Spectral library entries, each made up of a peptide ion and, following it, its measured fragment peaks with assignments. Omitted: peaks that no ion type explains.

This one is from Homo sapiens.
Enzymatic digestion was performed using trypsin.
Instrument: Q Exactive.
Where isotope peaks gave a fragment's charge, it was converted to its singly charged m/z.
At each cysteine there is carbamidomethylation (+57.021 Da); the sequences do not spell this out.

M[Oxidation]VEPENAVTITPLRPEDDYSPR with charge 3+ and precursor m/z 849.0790
136.077 = 17 (imm(Y))
175.120 = 5 (y1)
183.114 = 8 (b2-CH4SO)
199.110 = 3 (TP internal)
219.118 = 26 (a2)
227.104 = 4 (EP internal)
247.113 = 17 (b2)
255.147 = 5 (y2-NH3)
272.175 = 3 (y2)
312.158 = 14 (b3-CH4SO)
341.148 = 5 (PEN internal)
358.144 = 2 (b3-H2O)
376.156 = 20 (b3)
412.187 = 7 (PENA internal)
511.256 = 2 (PENAV internal)
522.273 = 26 (y4)
637.299 = 13 (y5)
752.322 = 2 (y6)
779.903 = 2 (y13(2+))
780.406 = 3 (y13(2+)+i)
978.421 = 6 (y8)
1076.537 = 8 (y19-H2O(2+))
1199.596 = 15 (y21(2+))
1327.642 = 5 (y11-NH3)
1344.668 = 6 (y11)
1428.685 = 3 (y12-NH3)
1445.714 = 7 (y12)
1659.845 = 22 (y14)
1758.917 = 15 (y15)
1829.953 = 9 (y16)
1926.969 = 2 (y17-NH3)
1943.998 = 17 (y17)
2055.021 = 3 (y18-H2O)
2073.046 = 9 (y18)
2170.093 = 100 (y19)
2281.123 = 11 (y20-H2O)
2299.138 = 14 (y20)
Posterior probability: 0.99